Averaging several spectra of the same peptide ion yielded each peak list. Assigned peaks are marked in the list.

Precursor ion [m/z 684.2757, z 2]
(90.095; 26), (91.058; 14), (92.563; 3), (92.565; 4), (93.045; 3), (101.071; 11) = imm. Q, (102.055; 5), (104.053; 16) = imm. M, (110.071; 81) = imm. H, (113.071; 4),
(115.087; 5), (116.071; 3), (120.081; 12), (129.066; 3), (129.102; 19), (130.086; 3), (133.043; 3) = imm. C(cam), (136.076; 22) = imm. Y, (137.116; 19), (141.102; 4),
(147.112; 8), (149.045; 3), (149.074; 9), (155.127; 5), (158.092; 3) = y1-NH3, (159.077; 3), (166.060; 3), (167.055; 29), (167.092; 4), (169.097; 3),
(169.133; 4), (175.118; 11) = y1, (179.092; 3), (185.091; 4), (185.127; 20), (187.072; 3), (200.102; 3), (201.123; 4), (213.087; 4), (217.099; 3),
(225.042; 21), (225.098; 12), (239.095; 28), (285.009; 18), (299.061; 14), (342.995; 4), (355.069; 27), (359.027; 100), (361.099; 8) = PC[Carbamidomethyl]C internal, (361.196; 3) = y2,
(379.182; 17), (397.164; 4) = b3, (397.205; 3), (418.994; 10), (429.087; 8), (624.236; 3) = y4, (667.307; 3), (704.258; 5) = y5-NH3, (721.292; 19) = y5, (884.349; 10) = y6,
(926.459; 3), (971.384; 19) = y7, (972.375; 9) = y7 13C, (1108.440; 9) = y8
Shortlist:
* MQHSYPC[Carbamidomethyl]CWR (99%)
Formula: C58H82N18O15S3; Source protein: Isoleucine--tRNA ligase (ileS, P00956)

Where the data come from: Derived from Escherichia coli. The method of fragmentation was HCD.